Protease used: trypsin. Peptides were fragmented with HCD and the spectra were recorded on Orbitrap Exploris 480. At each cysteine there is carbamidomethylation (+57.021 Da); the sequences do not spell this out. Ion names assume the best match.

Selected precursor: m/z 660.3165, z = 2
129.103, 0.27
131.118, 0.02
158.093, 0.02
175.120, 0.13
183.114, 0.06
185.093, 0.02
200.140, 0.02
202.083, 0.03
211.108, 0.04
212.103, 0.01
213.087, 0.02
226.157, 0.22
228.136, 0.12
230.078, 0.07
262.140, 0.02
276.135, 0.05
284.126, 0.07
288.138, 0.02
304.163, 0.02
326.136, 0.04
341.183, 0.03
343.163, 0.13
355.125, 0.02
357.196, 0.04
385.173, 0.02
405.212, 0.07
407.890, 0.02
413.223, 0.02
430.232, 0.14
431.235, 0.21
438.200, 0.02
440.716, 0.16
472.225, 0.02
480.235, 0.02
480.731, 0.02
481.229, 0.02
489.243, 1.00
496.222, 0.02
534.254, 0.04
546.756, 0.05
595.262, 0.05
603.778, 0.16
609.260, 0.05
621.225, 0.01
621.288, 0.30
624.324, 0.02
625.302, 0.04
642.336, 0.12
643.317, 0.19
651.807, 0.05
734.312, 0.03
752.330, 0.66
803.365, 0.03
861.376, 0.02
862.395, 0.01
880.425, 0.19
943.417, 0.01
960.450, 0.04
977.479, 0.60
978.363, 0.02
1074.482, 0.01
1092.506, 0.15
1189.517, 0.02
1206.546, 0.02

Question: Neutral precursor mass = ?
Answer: 1318.618 Da; that is (m/z − 1.00728) times 2.

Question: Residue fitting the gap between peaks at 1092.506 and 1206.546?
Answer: The interval measures 114.040 and matches asparagine (N), residue mass 114.043.

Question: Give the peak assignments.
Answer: y1 +R 175.12 | y2 +E 304.16 | y3 +T 405.21 | y4 +E 534.25 | y5 +S 621.29 | y6 +M 752.33 | y7 +K 880.43 | y7²⁺ 440.72 | y8 +P 977.48 | y8²⁺ 489.24 | y9 +D 1092.51 | y9²⁺ 546.76 | y10 +N 1206.55 | y10²⁺ 603.78 | b2 +LN 228.14 | b3 +D 343.16 | y1-NH3 158.09 | y6-H2O 734.31 | y8-NH3 960.45 | y8-H2O²⁺ 480.24 | y8-NH3²⁺ 480.73 | y10-NH3 1189.52 | y10-NH3²⁺ 595.26 | b2-NH3 211.11 | b3-NH3 326.14 | a2 200.14 | parent-NH3²⁺ 651.81 | int(DP-CO) 185.09 | int(ND-CO) 202.08 | int(DP) 213.09 | int(PK) 226.16 | int(ND) 230.08 | int(DPK) 341.18 | int(PKM) 357.20 | int(DPKM) 472.23 | y8-NH3²⁺ 13C 481.23

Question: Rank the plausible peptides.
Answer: LNDPKMSETER
P(correct): 0.99
Other candidates: none in contention

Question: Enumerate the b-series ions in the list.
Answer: b2 and b3.

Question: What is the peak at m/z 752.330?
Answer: m/z 752.330 is due to y6, that is, the last 6 residues (MSETER), charge 1+.